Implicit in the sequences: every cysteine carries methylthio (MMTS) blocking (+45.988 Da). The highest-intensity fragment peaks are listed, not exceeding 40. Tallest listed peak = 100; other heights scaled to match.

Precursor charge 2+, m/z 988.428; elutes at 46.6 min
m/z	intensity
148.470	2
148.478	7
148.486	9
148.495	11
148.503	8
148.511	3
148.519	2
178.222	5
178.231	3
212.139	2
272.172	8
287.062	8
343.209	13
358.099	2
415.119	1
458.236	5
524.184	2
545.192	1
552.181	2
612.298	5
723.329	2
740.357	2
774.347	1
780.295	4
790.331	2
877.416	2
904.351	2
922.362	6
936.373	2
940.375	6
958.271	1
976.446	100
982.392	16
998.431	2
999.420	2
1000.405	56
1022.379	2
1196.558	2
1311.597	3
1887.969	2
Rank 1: CHAGHLN(+0.98)GVYHQGGTYSK
Conf.: probable, 90%
PTMs: deamidation on N7
Theoretical neutral mass: 1974.8465 Da
Intensity explained: 12%
Bond coverage: 11 of 17
From protein: Fibrinogen gamma chain (Fgg, Q8VCM7)
Protein positions: 364-381
Organism: Mus musculus
Neutral mass: 1974.841 Da
Residues whose order the peaks leave open: C1-H2, G8-V9, G13-T15, Y16-K18
Ion assignments: b2 at 287.06 | b3 at 358.10 | b4 at 415.12 | a5 at 524.18 | b5 at 552.18 | y6 at 612.30 | y7-NH3 at 723.33 | y7 at 740.36 | b7 at 780.30 | b15 2+ at 790.33 | y8 at 877.42 | b9 at 936.37 | y11 at 1196.56 | y12 at 1311.60

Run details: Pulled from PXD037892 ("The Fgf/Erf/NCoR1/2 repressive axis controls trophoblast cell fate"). Species sampled: Mus musculus. Conditions of this sample: strain: TSGFP trophoblast stem cell line; material: trophoblast stem cells; genotype: Tbl1x-3xFlag overexpression; treatment: PD0325901; dose: 3 µM; extract: anti-FLAG co-immunoprecipitation of nuclear extract, on-bead digest; method: Orbitrap Fusion Lumos. The peptides result from digestion with trypsin. Fragmentation by HCD.